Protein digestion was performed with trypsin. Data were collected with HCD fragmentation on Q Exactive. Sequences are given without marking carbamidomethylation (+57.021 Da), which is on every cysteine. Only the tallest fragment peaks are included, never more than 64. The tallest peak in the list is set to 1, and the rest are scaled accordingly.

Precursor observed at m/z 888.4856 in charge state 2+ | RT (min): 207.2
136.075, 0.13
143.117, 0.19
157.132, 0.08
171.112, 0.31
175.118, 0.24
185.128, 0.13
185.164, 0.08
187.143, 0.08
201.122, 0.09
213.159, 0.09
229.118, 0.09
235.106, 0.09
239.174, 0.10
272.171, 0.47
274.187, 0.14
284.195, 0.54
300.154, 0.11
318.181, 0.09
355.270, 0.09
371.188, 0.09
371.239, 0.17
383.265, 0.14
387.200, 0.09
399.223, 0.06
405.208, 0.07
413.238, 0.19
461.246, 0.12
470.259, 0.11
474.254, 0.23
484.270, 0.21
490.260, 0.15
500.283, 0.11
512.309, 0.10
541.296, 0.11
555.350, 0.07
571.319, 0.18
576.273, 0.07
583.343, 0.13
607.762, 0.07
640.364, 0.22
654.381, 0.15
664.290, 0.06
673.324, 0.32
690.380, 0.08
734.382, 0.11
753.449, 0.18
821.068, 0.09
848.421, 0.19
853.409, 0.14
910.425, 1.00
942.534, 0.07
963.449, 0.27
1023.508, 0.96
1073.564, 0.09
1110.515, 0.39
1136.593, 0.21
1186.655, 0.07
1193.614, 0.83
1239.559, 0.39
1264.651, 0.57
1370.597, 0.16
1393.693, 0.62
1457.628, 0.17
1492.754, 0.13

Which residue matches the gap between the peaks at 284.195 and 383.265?
Gap: 99.070 | Match: valine (V) | Residue mass: 99.068

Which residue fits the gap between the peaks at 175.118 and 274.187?
The residue matching the gap of 99.069 is valine (V), residue mass 99.068.

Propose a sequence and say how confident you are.
VALVEAGIIGM(+31.99)TVSEVR
Posterior probability: 90%

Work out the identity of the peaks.
ion	m/z
a2	143.12
internal AL-CO	157.13
b2	171.11
y1	175.12
internal AL	185.13
internal LV-CO	185.16
internal TV	201.12
internal LV	213.16
internal VE	229.12
y2	274.19
b3	284.20
internal VEA	300.15
a4	355.27
internal EAGI	371.19
b4	383.27
internal ALVE	413.24
y4	490.26
b5	512.31
a6	555.35
y5-H2O	571.32
b6	583.34
b7	640.36
y6	690.38
b8	753.45
y7	853.41
y8	910.43
y9	1023.51
y10	1136.59
y11	1193.61
y12	1264.65
y13	1393.69
y14	1492.75

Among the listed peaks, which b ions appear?
b2, b3, b4, b5, b6, b7 and b8.

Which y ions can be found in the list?
y1, y2, y4, y6, y7, y8, y9, y10, y11, y12, y13 and y14.